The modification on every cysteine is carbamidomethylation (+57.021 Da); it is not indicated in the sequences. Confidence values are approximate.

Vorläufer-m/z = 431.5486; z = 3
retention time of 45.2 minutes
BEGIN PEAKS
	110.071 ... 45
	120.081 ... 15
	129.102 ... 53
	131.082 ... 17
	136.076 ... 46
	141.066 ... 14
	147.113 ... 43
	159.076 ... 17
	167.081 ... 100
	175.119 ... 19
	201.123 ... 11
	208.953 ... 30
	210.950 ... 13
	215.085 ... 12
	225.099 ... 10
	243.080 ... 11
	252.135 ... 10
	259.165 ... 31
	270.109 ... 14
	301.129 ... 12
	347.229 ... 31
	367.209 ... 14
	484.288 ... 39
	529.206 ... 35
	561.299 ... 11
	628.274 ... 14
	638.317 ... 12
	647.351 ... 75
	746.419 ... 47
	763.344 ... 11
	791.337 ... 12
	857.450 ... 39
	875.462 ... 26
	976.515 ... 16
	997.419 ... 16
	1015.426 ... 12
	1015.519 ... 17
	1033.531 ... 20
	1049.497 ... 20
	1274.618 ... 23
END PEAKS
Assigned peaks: 647.351 y5, 129.102 y1-H2O, 746.419 y6, 136.076 Imm-Y, 110.071 Imm-H, 147.113 y1, 857.450 y7-H2O, 484.288 y4, 529.206 b5-H2O, 347.229 y3, 875.462 y7, 1033.531 y9, 131.082 int. GT-CO, 159.076 int. GT, 1015.519 y9-H2O, 976.515 y8, 628.274 b6-H2O, 141.066 int. GT-H2O, 791.337 b7-H2O, 1015.426 b9-H2O, 301.129 int. YH, 243.080 b2-NH3, 201.123 int. SL, 225.099 int. HS
Putative peptide: QMGTEVYHSLK
Probability correct: 0.99
Alternative assignments: none
Calculated monoisotopic mass: 1291.6231 Da | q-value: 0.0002 | Observed mass: 1291.624 Da | Peptide ends: one end was not made by the enzyme | Residues the ladder does not order: Q1-M2, S9-L10

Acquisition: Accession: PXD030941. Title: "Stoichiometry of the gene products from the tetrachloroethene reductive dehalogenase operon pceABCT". Digestion enzyme: trypsin. Instrument = Orbitrap Exploris 480.